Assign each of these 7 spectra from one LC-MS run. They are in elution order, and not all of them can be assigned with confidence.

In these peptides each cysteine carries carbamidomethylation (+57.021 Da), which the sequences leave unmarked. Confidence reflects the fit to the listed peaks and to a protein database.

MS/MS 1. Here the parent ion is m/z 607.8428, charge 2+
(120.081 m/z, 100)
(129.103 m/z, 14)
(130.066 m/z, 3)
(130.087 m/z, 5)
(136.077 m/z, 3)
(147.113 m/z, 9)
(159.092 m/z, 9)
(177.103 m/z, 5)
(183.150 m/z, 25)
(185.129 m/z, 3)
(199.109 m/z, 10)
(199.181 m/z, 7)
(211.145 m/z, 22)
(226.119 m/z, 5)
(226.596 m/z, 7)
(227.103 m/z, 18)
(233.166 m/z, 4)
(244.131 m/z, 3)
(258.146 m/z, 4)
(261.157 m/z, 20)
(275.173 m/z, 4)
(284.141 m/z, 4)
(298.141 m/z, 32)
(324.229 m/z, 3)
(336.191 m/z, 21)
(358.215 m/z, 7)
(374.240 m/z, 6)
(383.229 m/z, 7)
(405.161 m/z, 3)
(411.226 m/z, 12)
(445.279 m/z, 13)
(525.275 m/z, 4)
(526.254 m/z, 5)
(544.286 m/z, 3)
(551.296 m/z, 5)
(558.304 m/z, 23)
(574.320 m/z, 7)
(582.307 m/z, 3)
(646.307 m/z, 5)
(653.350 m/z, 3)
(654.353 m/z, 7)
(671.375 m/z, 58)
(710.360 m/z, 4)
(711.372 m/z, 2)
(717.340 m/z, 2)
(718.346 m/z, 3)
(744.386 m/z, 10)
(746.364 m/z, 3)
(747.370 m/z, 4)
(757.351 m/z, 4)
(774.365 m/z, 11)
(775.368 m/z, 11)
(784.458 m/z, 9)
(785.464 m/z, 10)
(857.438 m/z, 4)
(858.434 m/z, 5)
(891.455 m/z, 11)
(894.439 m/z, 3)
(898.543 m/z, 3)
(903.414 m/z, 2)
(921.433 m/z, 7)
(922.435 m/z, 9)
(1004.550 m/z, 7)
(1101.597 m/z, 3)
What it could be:
  LPLFWPWQK (99%)
Backbone bonds with an ion: 7 of 8; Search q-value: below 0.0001; Observed mass: 1213.671 Da
Peak labels:
147.113,y1 +K
275.173,y2 +Q
558.304,y4 +PW
744.386,y5 +W
891.455,y6 +F
1004.550,y7 +L
1101.597,y8 +P
551.296,y8++
211.145,b2 +LP
324.229,b3 +L
129.103,y1-H2O
130.087,y1-NH3
258.146,y2-NH3
183.150,a2
358.215,internal PLF
120.081,imm(F)
159.092,imm(W)
Another precursor seems to contribute: WAM[+15.9949]LGAAGFIIPEALNK (3+, m/z 606.66): y2 261.157, y3 374.240, b3 405.161, y4 445.279, y5 574.320, b6 646.307, y6 671.375, b7 717.340, b8 774.365, y7 784.458, b9 921.433

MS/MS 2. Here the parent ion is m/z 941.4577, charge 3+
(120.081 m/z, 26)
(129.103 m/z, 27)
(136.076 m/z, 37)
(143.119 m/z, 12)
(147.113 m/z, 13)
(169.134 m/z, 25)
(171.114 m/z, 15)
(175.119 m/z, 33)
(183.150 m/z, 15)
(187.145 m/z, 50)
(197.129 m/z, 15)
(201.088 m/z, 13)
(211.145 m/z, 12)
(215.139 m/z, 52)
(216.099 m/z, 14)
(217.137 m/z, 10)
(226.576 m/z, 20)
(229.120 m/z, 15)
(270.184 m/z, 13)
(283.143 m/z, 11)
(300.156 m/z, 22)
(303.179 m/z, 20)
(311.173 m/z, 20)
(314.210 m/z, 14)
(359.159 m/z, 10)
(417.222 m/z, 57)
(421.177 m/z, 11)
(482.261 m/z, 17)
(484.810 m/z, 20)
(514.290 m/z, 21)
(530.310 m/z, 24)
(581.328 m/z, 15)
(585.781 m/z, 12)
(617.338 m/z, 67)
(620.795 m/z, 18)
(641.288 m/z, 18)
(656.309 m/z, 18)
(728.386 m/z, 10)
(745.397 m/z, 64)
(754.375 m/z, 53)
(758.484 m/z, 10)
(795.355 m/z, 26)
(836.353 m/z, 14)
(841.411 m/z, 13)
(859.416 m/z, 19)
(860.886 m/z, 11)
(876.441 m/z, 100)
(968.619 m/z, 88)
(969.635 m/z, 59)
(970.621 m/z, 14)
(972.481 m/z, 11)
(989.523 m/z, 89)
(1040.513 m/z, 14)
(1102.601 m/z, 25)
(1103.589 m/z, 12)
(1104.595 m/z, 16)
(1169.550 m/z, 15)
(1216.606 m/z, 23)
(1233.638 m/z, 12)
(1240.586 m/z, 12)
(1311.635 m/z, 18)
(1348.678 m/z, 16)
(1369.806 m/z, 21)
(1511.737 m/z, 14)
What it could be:
  KDDPNAISQAEAAYDMLLMQSLNQR (99%)
Backbone bonds with an ion: 19 of 24; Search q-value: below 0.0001; Observed mass: 2821.351 Da
Peak labels:
175.119,y1 +R
303.179,y2 +Q
417.222,y3 +N
530.310,y4 +L
617.338,y5 +S
745.397,y6 +Q
876.441,y7 +M
989.523,y8 +L
1102.601,y9 +L
1233.638,y10 +M
1348.678,y11 +D
1511.737,y12 +Y
359.159,b3 +KDD
641.288,b6 +PNA
754.375,b7 +I
841.411,b8 +S
1040.513,b10 +QA
1169.550,b11 +E
1240.586,b12 +A
620.795,b12++
1311.635,b13 +A
656.309,b13++
795.355,b15++ +YD
860.886,b16++ +M
859.416,y7-NH3
1216.606,y10-NH3
201.088,internal AE
216.099,internal SQ
283.143,internal PNA
136.076,imm(Y)

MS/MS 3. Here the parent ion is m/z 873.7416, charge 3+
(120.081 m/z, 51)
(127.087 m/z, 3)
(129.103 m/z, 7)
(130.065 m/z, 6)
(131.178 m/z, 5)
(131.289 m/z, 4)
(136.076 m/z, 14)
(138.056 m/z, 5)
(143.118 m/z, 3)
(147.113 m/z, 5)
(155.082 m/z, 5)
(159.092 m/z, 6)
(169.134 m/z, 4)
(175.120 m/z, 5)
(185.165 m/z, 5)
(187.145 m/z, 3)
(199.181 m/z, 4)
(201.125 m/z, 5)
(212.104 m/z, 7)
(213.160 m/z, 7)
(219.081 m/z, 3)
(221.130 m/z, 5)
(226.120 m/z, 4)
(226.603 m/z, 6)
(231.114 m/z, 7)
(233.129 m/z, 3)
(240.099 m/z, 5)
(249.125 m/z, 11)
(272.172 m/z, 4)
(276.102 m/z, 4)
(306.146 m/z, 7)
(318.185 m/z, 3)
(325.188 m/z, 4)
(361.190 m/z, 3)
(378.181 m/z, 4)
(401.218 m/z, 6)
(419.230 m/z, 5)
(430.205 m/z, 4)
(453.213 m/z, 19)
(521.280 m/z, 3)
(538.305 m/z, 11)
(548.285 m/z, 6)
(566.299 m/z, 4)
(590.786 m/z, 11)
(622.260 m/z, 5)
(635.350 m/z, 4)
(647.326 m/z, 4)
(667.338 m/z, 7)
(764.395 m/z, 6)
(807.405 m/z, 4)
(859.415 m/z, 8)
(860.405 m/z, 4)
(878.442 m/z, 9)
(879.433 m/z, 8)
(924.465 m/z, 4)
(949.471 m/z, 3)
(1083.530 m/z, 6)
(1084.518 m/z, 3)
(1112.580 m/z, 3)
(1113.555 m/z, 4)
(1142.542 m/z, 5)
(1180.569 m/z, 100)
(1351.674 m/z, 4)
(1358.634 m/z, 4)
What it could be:
  QQFPYMVDPNTGVSMYESDGIIK (60%)
  another sequence or form (40%)
Observed mass: 2618.203 Da
Peak labels:
147.113,y1 +K
187.145,y3++ +II
924.465,y8
1142.542,y10 +SM
129.103,y1-H2O
240.099,b2-NH3
120.081,imm(F)
136.076,imm(Y)
Another precursor seems to contribute: FTFGIPGFDESYLPR (2+, m/z 873.44): y1 175.120, b2 249.125, y2 272.172, b4 453.213, b5 566.299, y5 635.350, y6 764.395, y10 1180.569

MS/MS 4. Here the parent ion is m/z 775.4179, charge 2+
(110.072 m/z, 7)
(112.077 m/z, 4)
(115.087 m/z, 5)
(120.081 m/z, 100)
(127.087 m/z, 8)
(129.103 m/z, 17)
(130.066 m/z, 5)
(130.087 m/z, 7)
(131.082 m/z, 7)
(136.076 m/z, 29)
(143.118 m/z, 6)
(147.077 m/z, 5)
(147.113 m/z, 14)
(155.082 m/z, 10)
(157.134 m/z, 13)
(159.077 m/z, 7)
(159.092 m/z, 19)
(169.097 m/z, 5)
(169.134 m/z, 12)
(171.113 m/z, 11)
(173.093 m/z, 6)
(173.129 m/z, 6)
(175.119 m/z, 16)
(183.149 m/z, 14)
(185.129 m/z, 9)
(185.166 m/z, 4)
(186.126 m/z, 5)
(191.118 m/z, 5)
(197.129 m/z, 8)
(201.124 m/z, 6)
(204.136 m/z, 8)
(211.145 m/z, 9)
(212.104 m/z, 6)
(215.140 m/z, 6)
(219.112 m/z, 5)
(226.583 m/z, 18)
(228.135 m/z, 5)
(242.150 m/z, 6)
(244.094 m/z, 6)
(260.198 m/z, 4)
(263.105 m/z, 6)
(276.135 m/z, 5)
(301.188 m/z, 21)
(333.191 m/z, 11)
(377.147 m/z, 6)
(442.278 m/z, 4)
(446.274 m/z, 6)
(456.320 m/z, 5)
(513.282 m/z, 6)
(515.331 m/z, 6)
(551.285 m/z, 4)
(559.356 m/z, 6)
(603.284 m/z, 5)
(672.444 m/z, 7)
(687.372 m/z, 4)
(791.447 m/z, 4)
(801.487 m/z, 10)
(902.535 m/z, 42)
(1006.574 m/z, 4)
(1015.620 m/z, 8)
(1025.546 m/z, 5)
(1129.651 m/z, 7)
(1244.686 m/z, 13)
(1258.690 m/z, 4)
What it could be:
  SAFDNLTELLIASR (99%)
Backbone bonds with an ion: 10 of 13; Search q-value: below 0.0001; Observed mass: 1548.821 Da
Peak labels:
175.119,y1 +R
333.191,y3 +AS
446.274,y4 +I
559.356,y5 +L
672.444,y6 +L
801.487,y7 +E
902.535,y8 +T
1015.620,y9 +L
1244.686,y11 +DN
159.077,b2 +SA
687.372,y12-H2O++
131.082,a2
377.147,internal FDN
120.081,imm(F)

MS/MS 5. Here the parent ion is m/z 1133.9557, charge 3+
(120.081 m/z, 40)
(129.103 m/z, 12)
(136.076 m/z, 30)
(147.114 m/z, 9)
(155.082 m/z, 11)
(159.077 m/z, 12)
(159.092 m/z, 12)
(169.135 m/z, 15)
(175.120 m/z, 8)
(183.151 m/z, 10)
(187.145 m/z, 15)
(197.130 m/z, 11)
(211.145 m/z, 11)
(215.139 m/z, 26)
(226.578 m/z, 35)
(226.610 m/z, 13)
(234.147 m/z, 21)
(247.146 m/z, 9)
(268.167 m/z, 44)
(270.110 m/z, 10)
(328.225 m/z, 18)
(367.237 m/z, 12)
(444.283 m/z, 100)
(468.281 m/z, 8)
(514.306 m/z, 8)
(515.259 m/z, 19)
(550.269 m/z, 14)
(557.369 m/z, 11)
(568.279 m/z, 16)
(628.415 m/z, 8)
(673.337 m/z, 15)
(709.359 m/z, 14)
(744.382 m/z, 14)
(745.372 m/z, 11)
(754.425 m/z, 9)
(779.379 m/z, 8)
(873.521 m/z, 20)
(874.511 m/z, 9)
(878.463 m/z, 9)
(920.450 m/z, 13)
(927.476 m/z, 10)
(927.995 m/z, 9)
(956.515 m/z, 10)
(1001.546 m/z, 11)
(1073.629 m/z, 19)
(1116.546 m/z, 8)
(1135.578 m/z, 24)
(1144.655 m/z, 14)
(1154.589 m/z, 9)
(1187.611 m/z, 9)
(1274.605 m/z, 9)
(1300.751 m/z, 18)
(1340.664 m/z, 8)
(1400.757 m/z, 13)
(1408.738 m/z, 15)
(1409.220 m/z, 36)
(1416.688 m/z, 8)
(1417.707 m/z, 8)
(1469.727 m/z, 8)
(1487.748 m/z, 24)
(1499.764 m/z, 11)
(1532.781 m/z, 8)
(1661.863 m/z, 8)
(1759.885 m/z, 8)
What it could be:
  FVYSAPNPGQAAAAAAPVAVFVGVASISSAALPLSK (90%)
Backbone bonds with an ion: 15 of 35; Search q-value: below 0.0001; Observed mass: 3398.845 Da
Peak labels:
147.114,y1 +K
234.147,y2 +S
444.283,y4 +PL
557.369,y5 +L
628.415,y6 +A
873.521,y9 +SSA
1073.629,y11 +SI
1144.655,y12 +A
1300.751,y14 +GV
247.146,b2 +FV
568.279,b5 +YSA
779.379,b7 +PN
1274.605,b13
1416.688,b15 +AA
1487.748,b16 +A
129.103,y1-H2O
550.269,b5-H2O
1469.727,b16-H2O
268.167,internal APV
367.237,internal PVAV
514.306,internal PVAVF
120.081,imm(F)
136.076,imm(Y)

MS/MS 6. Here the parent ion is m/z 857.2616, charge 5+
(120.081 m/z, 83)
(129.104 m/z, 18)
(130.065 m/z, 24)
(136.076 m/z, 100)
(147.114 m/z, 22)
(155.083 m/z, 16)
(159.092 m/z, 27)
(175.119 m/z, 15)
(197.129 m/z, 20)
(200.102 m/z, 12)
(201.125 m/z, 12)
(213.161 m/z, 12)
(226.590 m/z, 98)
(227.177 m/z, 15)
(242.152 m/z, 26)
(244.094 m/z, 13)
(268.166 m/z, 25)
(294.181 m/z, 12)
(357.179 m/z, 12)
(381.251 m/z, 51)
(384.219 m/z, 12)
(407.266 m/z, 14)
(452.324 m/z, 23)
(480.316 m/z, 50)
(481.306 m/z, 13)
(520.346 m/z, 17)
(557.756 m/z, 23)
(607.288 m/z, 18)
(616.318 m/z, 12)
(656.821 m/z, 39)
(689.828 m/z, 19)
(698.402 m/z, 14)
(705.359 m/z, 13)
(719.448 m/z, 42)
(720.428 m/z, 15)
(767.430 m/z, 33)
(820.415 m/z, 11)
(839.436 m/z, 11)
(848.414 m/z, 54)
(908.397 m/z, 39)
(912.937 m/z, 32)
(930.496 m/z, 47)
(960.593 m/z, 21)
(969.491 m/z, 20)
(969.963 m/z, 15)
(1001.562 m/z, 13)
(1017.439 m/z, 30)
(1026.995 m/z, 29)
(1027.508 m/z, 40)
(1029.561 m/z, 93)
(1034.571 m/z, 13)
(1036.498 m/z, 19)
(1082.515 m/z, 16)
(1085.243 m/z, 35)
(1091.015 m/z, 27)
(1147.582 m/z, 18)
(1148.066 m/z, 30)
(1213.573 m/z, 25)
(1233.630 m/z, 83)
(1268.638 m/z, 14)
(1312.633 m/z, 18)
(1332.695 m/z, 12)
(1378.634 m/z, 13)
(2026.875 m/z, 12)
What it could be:
  KLDPLEAYVPPVILAQLQIQDLEGFLNVEKPEFEACR (90%)
Backbone bonds with an ion: 13 of 36; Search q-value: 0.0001; Observed mass: 4281.272 Da
Peak labels:
175.119,y1 +R
908.397,y7
1036.498,y8 +K
1378.634,y11 +NVE
689.828,y11++
848.414,y14++ +GFL
912.937,y15++ +E
969.491,y16++ +L
1026.995,y17++ +D
1091.015,y18++ +Q
1147.582,y19++ +I
1085.243,y28+++
767.430,b7
384.219,b7++
930.496,b8 +Y
1029.561,b9 +V
1082.515,y18-NH3++
294.181,internal VPP
357.179,internal IQD
407.266,internal PPVI
120.081,imm(F)
136.076,imm(Y)

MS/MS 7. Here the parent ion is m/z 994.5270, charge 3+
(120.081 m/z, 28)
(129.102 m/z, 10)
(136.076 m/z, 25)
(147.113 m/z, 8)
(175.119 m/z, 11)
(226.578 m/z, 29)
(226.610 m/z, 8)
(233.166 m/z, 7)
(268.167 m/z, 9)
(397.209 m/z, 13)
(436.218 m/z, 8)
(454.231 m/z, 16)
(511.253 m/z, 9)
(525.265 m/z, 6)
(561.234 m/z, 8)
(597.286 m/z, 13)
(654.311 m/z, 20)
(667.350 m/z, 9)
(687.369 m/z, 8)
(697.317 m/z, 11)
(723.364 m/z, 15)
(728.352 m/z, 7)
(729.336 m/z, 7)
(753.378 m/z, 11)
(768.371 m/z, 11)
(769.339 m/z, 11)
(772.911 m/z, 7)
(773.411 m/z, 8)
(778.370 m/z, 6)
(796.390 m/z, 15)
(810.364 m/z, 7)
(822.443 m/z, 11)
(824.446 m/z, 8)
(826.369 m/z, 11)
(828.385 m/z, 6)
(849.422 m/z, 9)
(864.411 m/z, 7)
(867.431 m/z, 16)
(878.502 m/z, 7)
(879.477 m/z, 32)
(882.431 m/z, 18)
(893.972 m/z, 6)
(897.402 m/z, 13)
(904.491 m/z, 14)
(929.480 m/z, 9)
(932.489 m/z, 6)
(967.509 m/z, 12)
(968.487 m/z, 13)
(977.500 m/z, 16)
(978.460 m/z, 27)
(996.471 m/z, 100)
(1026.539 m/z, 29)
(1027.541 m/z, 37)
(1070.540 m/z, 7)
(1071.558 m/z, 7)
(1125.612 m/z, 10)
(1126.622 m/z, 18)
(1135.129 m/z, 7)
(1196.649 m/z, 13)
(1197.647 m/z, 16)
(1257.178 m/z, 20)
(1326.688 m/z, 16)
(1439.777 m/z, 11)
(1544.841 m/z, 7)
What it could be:
  DKHFDAGSVLLGFGVLEAVFGGVNTYLR (90%)
Backbone bonds with an ion: 7 of 27; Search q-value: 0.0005; Observed mass: 2980.559 Da
Peak labels:
175.119,y1 +R
822.443,y7
879.477,y8 +G
1026.539,y9 +F
1125.612,y10 +V
1196.649,y11 +A
1070.540,b10
1071.558,b21-H2O++
120.081,imm(F)
136.076,imm(Y)
1027.541,y9 isotope
1197.647,y11 isotope

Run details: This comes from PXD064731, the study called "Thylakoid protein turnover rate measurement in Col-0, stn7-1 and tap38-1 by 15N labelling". Source species: Arabidopsis thaliana. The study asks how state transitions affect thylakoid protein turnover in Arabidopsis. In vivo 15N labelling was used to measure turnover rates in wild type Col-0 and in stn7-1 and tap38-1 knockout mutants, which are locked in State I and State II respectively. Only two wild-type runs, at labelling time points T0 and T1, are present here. Thylakoid proteins reduced (TCEP), alkylated (iodoacetamide), trypsin in-solution digest, C18 desalting; nano-LC (Ultimate 3000, PepMap C18) on Orbitrap Exploris 240 with a long acetonitrile gradient; 15N metabolic labelling for turnover. Sample details: strain: Col-0; genotype: wild type; treatment: 15N metabolic labelling. The peptides result from digestion with trypsin. MS/MS on Orbitrap Exploris 240, fragmentation by HCD.